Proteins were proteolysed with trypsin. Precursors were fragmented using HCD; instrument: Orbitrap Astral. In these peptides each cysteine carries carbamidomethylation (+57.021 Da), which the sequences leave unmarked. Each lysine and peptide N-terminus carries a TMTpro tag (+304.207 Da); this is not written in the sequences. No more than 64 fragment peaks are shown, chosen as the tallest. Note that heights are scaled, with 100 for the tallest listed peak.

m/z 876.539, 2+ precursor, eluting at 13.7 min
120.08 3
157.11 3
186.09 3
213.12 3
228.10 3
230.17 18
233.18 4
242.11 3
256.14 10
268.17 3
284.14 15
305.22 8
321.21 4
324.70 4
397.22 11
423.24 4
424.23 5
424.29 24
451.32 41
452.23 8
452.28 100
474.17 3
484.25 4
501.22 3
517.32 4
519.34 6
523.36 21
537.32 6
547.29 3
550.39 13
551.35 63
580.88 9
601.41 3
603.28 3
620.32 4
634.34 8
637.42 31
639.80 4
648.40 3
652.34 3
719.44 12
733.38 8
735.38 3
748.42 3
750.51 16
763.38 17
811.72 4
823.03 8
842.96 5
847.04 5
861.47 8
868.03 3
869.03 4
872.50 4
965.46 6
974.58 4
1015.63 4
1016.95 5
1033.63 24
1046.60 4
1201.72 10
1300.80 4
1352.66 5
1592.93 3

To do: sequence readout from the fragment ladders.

The precursor appears at m/z 876.539 with charge 2+; its neutral mass is 1751.063 Da.

y ladder (C-terminus first), start = water + proton (19.018):
y1 451.32: +432.30 = K(+304.21)
y2 550.39: +99.07 = V
y3 637.42: +87.03 = S
y4 750.51: +113.09 = L/I
y6 1033.63: +283.12 = possibly P + W
y8 1201.72: +168.09 = possibly A + P
y9 1300.80: +99.08 = V
Between the last y ion and the whole peptide (MH+): 451.27 = F with the terminal +304.21

Reading the b ions from the N-terminus, with a proton (1.007) as the start:
b1 452.28: +451.27 = F with the terminal +304.21
b2 551.35: +99.07 = V
b3 648.40: +97.05 = P
b4 719.44: +71.04 = A

What the steps support is FVPA<gap 283.12>LSVK; they leave the rest open. L is written for L/I.

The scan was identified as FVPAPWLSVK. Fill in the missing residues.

Gap 283.12 -> PW (283.132)
Calculated mass 1751.063 Da; observed 1751.063 Da.

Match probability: 99%
What each peak is: 451.32 y(1) +K | 550.39 y(2) +V | 637.42 y(3) +S | 750.51 y(4) +L | 1033.63 y(6) +PW | 517.32 y(6) 2+ | 1201.72 y(8) +PA | 1300.80 y(9) +V | 452.28 b(1) +F | 551.35 b(2) +V | 648.40 b(3) +P | 719.44 b(4) +A | 1015.63 y(6)-H2O | 424.29 a(1) | 523.36 a(2) | 868.03 p-NH3 2+ | 256.14 int(PW-CO) | 284.14 int(PW) | 397.22 int(PWL) | 452.23 int(PAPW) | 484.25 int(PWLS) | 652.34 int(PAPWLS) | 120.08 immonium F | 305.22 intact tag